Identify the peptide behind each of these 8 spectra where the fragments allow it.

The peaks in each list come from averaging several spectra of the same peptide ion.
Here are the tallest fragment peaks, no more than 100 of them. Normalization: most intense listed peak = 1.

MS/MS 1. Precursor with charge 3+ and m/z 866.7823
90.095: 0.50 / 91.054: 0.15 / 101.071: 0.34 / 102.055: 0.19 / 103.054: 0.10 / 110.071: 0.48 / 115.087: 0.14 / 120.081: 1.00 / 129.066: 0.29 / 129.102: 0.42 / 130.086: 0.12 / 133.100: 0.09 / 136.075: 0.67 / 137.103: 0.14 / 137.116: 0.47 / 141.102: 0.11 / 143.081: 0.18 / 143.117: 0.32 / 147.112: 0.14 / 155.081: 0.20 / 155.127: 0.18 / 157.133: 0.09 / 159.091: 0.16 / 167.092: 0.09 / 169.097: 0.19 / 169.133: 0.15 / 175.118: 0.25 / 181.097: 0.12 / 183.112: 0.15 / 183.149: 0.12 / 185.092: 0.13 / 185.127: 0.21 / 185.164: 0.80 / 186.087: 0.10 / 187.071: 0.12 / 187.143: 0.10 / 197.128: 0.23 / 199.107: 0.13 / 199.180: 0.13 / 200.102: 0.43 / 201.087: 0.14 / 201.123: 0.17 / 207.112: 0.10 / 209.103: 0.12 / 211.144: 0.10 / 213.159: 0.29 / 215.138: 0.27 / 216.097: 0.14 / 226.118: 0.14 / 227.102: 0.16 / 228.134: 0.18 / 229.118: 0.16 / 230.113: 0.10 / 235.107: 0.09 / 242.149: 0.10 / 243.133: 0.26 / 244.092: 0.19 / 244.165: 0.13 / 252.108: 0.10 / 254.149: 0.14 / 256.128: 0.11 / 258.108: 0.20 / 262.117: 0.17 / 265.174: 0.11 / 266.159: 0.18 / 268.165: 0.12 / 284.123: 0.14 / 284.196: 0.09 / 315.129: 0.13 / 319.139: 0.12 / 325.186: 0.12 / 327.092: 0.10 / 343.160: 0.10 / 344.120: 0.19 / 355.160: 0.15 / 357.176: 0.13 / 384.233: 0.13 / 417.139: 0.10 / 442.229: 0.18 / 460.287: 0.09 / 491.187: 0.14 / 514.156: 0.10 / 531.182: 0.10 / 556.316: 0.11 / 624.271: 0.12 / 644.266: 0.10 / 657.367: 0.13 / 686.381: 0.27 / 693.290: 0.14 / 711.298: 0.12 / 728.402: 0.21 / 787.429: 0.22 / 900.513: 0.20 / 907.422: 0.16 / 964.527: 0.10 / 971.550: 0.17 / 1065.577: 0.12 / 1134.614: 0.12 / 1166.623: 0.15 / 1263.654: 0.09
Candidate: VINDNFGIIEGLM[Oxidation]TTVHATTATQK[Label:13C(6)15N(2)]
Certainty: fairly confident, 90%
Assigned peaks: 101.07: imm. Q; 102.06: imm. E; 110.07: imm. H; 120.08: imm. F; 137.12: y_1-H2O; 155.13: y_1; 185.16: a_2; 213.16: b_2; 265.17: y_2-H2O; 266.16: y_2-NH3; 284.20: int(GII); 319.14: int(NFG); 343.16: int(IND); 344.12: int(NDN); 384.23: y_3; 442.23: b_4; 491.19: int(NDNF); 556.32: y_5; 657.37: y_6; 728.40: y_7; 964.53: y_9; 1065.58: y_10; 1166.62: y_11

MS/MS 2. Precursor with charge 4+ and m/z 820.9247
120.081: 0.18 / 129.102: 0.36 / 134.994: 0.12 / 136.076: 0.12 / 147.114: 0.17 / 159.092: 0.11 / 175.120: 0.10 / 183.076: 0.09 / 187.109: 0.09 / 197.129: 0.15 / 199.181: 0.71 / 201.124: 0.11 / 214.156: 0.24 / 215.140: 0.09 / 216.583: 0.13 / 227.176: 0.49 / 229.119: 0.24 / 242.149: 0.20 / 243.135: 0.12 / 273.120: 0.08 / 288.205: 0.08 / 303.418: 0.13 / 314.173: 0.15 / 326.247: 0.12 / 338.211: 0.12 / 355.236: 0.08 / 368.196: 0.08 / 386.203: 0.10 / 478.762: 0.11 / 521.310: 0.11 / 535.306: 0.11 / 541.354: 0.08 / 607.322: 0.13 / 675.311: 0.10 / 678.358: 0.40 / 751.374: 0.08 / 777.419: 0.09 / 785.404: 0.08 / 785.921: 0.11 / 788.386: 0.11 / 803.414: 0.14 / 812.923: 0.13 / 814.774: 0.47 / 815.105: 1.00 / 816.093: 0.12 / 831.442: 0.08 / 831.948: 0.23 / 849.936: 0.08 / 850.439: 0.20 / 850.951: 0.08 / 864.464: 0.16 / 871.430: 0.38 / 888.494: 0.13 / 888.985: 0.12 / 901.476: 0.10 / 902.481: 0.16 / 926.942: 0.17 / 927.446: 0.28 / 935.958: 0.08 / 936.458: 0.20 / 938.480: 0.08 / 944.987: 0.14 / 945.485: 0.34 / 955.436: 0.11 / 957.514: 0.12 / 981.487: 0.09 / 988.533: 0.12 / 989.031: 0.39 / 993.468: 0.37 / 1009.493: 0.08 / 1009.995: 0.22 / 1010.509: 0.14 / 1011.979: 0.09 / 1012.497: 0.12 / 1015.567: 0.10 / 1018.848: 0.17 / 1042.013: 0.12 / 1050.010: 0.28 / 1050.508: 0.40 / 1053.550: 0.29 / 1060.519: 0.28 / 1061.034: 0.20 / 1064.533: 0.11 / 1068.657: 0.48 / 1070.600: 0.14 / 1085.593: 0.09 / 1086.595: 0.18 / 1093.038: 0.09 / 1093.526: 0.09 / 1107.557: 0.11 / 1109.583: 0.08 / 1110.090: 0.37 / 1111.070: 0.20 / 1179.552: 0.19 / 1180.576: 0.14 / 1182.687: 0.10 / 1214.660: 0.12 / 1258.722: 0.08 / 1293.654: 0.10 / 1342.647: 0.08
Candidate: LLLEKPDM[Oxidation]LLLDEPTNHLDAESVAW[Trp->Kynurenin]LER
Certainty: confident, 98%
Assigned peaks: 159.09: imm. W; 175.12: y_1; 199.18: a_2; 227.18: b_2; 478.76: b_8²⁺; 535.31: b_9²⁺; 607.32: y_4; 678.36: y_5; 777.42: y_6; 864.46: y_7; 871.43: y_15²⁺; 926.94: y_16-H2O²⁺; 927.45: y_16-NH3²⁺; 935.96: y_16²⁺; 1018.85: y_26³⁺; 1050.01: y_18²⁺; 1050.51: y_18²⁺ iso1; 1064.53: y_9; 1179.55: y_10; 1182.69: b_10; 1293.65: b_23-NH3²⁺; 1342.65: y_23²⁺

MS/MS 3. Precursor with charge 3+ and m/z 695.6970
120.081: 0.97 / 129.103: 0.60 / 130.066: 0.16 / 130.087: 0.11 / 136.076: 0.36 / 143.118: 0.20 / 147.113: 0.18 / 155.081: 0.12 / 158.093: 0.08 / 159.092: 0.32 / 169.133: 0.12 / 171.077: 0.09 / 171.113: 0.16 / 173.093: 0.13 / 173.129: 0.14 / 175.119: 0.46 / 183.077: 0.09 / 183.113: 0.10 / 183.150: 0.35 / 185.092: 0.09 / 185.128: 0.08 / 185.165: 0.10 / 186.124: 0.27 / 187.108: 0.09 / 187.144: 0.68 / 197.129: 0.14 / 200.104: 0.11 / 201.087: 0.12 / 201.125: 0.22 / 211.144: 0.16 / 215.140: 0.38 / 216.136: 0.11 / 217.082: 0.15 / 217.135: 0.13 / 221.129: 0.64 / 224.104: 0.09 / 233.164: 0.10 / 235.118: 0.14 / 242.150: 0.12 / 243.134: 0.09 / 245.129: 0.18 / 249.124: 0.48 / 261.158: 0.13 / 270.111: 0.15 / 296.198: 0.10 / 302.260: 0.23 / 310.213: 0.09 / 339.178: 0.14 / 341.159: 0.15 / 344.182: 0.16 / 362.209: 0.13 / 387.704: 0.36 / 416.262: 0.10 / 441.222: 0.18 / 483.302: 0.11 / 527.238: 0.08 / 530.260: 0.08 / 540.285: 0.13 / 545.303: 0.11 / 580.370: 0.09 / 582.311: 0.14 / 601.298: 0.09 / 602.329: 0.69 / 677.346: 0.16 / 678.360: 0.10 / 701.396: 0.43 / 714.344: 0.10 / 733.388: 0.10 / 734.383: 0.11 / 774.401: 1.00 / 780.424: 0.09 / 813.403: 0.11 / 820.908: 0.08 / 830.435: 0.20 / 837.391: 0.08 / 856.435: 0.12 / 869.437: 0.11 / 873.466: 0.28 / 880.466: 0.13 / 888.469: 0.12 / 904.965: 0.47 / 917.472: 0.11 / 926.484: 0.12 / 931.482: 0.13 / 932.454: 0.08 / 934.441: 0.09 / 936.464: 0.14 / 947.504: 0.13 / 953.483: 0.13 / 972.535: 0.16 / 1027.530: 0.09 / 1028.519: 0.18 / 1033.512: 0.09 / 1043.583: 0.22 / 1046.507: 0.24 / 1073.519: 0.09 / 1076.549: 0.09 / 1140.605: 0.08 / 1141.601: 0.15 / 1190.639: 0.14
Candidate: ASKPGWWLLDTEVGEIQR
Certainty: confident, 99%
Assigned peaks: 158.09: y_1-NH3; 159.09: imm. W; 175.12: y_1; 221.13: b_5²⁺; 341.16: int(PGW); 416.26: y_3; 527.24: int(PGWW); 545.30: y_4; 602.33: y_5; 701.40: y_6; 813.40: b_7; 830.44: y_7; 926.48: b_8; 931.48: y_8; 1046.51: y_9

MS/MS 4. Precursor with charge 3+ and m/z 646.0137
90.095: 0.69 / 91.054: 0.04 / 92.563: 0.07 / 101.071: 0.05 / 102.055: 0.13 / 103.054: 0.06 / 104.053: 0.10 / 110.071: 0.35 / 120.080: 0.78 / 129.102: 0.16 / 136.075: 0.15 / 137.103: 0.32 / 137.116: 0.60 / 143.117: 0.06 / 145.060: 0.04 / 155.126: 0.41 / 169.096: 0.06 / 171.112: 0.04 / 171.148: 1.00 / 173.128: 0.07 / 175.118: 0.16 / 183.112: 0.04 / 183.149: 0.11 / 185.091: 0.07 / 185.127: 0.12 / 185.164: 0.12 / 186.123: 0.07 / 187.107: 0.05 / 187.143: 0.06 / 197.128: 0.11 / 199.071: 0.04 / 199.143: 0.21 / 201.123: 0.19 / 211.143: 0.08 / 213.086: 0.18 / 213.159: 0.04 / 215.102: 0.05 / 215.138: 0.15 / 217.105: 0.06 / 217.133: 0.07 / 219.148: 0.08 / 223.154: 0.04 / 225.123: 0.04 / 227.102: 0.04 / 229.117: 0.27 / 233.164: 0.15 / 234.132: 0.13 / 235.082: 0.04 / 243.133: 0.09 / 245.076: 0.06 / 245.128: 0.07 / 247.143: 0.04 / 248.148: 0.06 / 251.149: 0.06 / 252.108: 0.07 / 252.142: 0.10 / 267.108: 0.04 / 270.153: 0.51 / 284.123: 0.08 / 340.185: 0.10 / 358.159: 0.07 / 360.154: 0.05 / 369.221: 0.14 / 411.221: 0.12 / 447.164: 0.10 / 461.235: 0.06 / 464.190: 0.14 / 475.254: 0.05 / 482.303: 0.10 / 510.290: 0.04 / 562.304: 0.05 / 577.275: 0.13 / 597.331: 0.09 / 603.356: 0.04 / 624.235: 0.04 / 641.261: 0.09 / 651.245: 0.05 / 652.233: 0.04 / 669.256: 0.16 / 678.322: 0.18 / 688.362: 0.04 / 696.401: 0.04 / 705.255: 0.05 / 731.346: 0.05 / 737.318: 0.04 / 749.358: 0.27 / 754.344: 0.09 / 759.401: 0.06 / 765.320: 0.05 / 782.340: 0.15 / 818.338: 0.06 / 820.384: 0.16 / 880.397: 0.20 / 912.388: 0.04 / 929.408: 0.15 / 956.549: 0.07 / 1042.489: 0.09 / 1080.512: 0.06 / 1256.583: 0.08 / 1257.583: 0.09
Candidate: VVSGGTDNHLFLVDLVDK[Label:13C(6)15N(2)]
Certainty: fairly confident, 90%
Assigned peaks: 110.07: imm. H; 120.08: imm. F; 137.12: y_1-H2O; 155.13: y_1; 171.15: a_2; 199.14: b_2; 252.14: y_2-H2O; 270.15: y_2; 369.22: y_3; 475.25: int(FLVD); 482.30: y_4; 597.33: y_5; 696.40: y_6; 956.55: y_8

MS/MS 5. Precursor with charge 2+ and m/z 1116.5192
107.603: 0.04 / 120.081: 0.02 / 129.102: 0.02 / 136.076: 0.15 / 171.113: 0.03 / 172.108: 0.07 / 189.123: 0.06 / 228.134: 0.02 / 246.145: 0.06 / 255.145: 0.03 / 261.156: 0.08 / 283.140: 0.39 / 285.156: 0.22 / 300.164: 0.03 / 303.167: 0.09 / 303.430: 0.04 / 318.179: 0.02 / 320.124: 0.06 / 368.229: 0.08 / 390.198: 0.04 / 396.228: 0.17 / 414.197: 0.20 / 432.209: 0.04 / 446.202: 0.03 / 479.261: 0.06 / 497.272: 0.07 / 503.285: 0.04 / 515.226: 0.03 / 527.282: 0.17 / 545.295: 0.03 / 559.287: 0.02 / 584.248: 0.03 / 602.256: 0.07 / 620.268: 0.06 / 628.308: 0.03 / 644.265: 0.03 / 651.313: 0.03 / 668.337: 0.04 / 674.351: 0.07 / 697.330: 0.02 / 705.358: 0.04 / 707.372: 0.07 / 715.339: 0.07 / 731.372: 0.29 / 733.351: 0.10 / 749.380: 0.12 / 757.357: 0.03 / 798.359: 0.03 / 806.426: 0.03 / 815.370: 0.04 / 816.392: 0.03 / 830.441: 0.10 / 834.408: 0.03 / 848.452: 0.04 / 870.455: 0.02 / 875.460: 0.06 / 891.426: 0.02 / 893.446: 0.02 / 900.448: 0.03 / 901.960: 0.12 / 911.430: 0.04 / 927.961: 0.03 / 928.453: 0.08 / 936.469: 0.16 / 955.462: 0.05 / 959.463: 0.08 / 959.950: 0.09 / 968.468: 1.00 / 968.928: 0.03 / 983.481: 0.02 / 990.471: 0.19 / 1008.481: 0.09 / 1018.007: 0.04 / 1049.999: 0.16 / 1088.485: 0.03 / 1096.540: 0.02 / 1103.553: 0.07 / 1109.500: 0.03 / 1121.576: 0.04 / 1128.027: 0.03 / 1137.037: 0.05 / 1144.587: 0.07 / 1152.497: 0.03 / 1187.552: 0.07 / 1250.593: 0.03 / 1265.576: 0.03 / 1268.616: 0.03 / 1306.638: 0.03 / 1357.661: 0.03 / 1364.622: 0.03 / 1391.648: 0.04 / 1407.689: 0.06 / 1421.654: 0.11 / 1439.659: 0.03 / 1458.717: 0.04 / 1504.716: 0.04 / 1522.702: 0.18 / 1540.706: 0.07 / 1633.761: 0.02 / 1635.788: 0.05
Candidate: SSYPGQITGNM[Oxidation]IC[Carboxymethyl]VGFLEGGK
Certainty: fairly confident, 90%
Assigned peaks: 120.08: imm. F; 129.10: y_1-H2O; 136.08: imm. Y; 261.16: y_3; 320.12: b_3-H2O; 390.20: y_4; 503.29: y_5; 602.26: b_6-H2O; 620.27: b_6; 705.36: a_7; 707.37: y_7; 715.34: b_7-H2O; 733.35: b_7; 816.39: b_8-H2O; 834.41: b_8; 891.43: b_9; 1152.50: b_11; 1265.58: b_12

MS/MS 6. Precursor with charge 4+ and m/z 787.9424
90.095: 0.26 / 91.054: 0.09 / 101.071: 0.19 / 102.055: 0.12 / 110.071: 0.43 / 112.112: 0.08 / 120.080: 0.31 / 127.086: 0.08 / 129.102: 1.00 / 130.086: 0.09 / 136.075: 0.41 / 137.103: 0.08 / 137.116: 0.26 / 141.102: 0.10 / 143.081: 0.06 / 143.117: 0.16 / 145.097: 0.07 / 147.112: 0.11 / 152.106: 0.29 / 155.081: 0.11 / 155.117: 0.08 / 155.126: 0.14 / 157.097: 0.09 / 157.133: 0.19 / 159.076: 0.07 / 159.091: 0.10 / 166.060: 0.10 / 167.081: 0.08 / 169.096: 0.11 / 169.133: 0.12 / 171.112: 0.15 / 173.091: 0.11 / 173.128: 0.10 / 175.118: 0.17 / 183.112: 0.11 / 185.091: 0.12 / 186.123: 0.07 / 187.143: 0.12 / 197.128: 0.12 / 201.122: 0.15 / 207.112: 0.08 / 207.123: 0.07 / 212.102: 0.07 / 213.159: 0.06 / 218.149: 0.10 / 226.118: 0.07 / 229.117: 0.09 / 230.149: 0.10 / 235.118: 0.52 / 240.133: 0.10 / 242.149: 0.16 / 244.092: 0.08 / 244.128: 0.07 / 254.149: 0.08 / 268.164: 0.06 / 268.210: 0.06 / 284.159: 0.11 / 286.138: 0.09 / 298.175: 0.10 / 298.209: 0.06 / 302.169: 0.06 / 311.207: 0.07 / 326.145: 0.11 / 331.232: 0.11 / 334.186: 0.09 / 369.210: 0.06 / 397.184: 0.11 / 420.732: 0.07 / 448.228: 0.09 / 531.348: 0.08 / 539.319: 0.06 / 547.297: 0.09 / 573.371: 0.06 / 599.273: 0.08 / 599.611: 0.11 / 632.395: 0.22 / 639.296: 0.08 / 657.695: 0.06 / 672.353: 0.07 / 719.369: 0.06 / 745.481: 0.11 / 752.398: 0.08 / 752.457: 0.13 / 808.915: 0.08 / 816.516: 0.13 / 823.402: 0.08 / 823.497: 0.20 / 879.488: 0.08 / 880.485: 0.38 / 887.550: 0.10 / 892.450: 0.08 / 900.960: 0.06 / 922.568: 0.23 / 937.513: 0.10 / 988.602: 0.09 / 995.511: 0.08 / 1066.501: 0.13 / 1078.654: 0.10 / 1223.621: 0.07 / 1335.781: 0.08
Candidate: TKPHVNVGTIGHVDHGK[Crotonyl]TTLTAAITTVLAK
Certainty: leaning, 65%
Alternative assignments: TK[Crotonyl]PHVNVGTIGHVDHGKTTLTAAITTVLAK [doubtful, 25%]
These differ only in where the modification sits.
Assigned peaks (top candidate): 110.07: imm. H; 129.10: y_1-H2O; 130.09: y_1-NH3; 147.11: y_1; 201.12: y_2-NH3; 218.15: y_2; 230.15: b_2; 331.23: y_3; 531.35: y_5; 632.40: y_6; 745.48: y_7; 816.52: y_8; 887.55: y_9; 988.60: y_10

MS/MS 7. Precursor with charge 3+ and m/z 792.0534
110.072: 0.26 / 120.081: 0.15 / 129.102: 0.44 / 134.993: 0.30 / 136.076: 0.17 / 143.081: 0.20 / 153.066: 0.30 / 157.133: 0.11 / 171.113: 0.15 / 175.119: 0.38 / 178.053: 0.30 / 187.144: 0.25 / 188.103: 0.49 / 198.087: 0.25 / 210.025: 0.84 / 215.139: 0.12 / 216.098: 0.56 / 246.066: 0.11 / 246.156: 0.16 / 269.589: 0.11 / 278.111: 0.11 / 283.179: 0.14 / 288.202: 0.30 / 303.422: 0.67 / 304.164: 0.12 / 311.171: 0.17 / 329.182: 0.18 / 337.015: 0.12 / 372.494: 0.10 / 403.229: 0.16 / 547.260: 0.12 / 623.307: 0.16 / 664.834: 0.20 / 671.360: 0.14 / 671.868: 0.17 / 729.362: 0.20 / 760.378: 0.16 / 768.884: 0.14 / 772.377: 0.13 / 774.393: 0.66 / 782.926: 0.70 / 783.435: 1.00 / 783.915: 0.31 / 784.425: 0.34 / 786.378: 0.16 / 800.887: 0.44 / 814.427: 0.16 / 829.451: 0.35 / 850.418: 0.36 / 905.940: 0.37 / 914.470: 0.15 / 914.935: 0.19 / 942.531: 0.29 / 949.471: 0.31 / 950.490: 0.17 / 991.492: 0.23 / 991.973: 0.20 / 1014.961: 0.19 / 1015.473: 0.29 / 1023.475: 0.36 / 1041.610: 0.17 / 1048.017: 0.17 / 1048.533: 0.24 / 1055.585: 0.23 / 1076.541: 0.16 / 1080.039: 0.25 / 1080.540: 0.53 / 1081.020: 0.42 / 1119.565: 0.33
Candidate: NTLW[Dioxidation]QVGTDHAGIATQM[Oxidation]VVER
Certainty: confident, 99%
Assigned peaks: 110.07: imm. H; 175.12: y_1; 188.10: a_2; 198.09: b_2-H2O; 216.10: b_2; 304.16: y_2; 311.17: b_3-H2O; 329.18: b_3; 403.23: y_3; 547.26: b_4; 760.38: y_6-NH3; 768.88: y_15-CH4SO²⁺; 772.38: y_14²⁺; 774.39: b_6; 786.38: parent-NH3³⁺; 800.89: y_15²⁺; 850.42: y_16²⁺; 905.94: y_17-NH3²⁺; 914.47: y_17²⁺; 949.47: y_8; 950.49: y_8 iso1; 991.49: y_18-CH4SO²⁺; 1014.96: y_18-NH3²⁺; 1015.47: y_18-NH3²⁺ iso1; 1023.48: y_18²⁺; 1055.59: y_10-CH4SO; 1080.04: y_19²⁺; 1080.54: y_19²⁺ iso1; 1119.57: y_10

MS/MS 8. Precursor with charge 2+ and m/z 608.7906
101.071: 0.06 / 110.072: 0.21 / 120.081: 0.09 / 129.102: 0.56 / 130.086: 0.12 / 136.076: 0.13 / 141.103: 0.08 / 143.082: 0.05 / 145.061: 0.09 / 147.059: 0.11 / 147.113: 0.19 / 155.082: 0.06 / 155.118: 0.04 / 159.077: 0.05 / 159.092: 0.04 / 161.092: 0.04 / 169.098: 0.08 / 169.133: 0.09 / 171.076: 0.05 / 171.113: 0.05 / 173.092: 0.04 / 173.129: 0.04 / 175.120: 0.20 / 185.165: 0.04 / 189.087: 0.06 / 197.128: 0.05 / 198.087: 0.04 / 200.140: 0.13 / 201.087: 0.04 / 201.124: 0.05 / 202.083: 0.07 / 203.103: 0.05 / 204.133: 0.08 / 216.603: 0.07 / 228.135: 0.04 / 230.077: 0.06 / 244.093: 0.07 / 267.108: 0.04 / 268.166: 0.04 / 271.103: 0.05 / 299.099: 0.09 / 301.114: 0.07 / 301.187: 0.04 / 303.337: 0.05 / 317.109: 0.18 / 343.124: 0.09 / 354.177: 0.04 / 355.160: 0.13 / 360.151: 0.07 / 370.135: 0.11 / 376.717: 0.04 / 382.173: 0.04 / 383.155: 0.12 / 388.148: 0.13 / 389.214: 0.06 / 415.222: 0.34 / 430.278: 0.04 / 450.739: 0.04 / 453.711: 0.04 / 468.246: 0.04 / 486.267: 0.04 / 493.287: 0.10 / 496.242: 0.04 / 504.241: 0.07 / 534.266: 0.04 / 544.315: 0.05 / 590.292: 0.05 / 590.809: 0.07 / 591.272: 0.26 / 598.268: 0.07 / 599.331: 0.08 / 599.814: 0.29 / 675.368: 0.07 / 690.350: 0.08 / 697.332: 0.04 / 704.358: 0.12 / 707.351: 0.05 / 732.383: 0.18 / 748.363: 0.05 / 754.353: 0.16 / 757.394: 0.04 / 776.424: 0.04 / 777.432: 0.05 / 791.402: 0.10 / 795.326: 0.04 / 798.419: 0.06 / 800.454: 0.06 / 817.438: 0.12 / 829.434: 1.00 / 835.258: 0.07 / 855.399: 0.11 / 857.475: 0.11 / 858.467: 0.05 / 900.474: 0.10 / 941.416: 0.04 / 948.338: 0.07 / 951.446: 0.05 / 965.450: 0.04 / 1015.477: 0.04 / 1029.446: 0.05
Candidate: SGGDAPGMNAAIR
Certainty: confident, 99%
Assigned peaks: 145.06: b_2; 175.12: y_1; 202.08: b_3; 230.08: int(GGD); 244.09: int(GDA); 299.10: b_4-H2O; 301.11: int(GGDA); 317.11: b_4; 360.15: a_5; 370.14: b_5-H2O; 388.15: b_5; 415.22: y_8²⁺; 430.28: y_4; 450.74: y_9²⁺; 544.32: y_5; 675.37: y_6; 732.38: y_7; 829.43: y_8; 900.47: y_9

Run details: organism=Escherichia coli. Note that fragmentation was by HCD.